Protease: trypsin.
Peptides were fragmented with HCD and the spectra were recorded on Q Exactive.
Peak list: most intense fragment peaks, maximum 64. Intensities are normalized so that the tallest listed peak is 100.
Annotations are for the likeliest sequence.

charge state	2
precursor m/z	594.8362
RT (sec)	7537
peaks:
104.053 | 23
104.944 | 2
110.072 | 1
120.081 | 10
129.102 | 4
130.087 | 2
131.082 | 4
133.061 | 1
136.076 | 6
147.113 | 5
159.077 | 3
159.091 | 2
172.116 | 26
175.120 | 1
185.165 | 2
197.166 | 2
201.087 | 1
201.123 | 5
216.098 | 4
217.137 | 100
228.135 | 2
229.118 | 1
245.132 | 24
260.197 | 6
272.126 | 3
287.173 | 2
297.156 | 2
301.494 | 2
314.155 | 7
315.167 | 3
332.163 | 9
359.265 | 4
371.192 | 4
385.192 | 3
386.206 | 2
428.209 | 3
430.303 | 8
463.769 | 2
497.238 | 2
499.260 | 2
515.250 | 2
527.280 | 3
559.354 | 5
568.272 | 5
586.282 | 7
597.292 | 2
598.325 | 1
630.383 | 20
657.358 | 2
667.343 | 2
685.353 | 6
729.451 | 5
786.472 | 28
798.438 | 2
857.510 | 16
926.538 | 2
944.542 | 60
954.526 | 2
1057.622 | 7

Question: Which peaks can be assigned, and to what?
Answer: {"y1 +K": 147.113, "y2 +L": 260.197, "y3 +V": 359.265, "y4 +A": 430.303, "y6 +AE": 630.383, "y7 +V": 729.451, "y8 +G": 786.472, "y9 +A": 857.510, "y10 +S": 944.542, "y11 +L": 1057.622, "b2 +ML": 245.132, "b3 +S": 332.163, "y1-18": 129.102, "y1-17": 130.087, "y10-18": 926.538, "y10-18^2": 463.769, "b3-18": 314.155, "b4-18": 385.192, "a2": 217.137, "internal SA-28": 131.082, "internal SA": 159.077, "internal AE": 201.087, "internal LS": 201.123, "internal SAG": 216.098, "internal AGV": 228.135, "internal AEA": 272.126, "internal SAGV": 315.167, "internal VAEA": 371.192, "imm. M": 104.053}

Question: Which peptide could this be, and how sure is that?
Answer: MLSAGVAEAVLK (0.99)